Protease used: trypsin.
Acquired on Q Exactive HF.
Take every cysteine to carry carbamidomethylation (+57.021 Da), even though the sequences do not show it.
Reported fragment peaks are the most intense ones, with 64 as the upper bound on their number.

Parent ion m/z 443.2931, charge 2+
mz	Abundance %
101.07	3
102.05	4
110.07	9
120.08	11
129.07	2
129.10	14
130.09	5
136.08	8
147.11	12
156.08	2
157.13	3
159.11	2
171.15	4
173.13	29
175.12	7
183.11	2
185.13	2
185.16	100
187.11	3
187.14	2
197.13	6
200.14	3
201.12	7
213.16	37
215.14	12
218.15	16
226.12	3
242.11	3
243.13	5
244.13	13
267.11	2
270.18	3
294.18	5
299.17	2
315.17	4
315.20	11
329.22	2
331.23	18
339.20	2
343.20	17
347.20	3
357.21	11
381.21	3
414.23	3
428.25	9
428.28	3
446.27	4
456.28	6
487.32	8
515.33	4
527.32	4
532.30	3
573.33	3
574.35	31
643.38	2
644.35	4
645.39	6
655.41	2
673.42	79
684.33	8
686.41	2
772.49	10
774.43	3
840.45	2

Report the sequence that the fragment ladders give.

The neutral mass calculated from the precursor m/z 443.2931 and charge 2+ is 884.572 Da.

Stepping through the y ions from the C-terminus, beginning from water plus a proton (19.018):
y1 147.11: +128.09 = K
y2 218.15: +71.04 = A
y3 331.23: +113.08 = L/I
y? 487.32: +156.09 = a gap that may be R, or G + V (this step gives no order)
y? 574.35: +87.03 = S
y? 673.42: +99.07 = V
y? 772.49: +99.07 = V
From the last y ion to the intact peptide (MH+): 113.09 = L/I

For the b series, read from the N-terminus and start from a proton (1.007):
b2 213.16: +212.15 = a gap that may be L/I + V (this step gives no order)
b? 456.28: +243.12 = a gap that may be D + K, or G + W, or R + S (this step gives no order)

Joining the ladders at b 456.28 and y 487.32: 57.01 = G
Joining the ladders at b 456.28 and y 331.23: 99.08 = V

It matches LVVSGVIAK, which is 884.570 Da by calculation. Note that the steps do not separate L from I.

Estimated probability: 99%
Peak labels:
- y1-H2O, 129.10
- y1-NH3, 130.09
- y1, 147.11
- internal IA-CO, 157.13
- internal VS-CO, 159.11
- internal IA, 185.13
- a2, 185.16
- internal VS, 187.11
- y2-H2O, 200.14
- y2-NH3, 201.12
- b2, 213.16
- y2, 218.15
- internal VSG-H2O, 226.12
- internal VSG, 244.13
- internal GVI, 270.18
- y3, 331.23
- internal VVSG, 343.20
- internal SGVI, 357.21
- a5, 428.28
- b5, 456.28
- y5, 487.32
- y6, 574.35
- y7-H2O, 655.41
- y7, 673.42
- y8, 772.49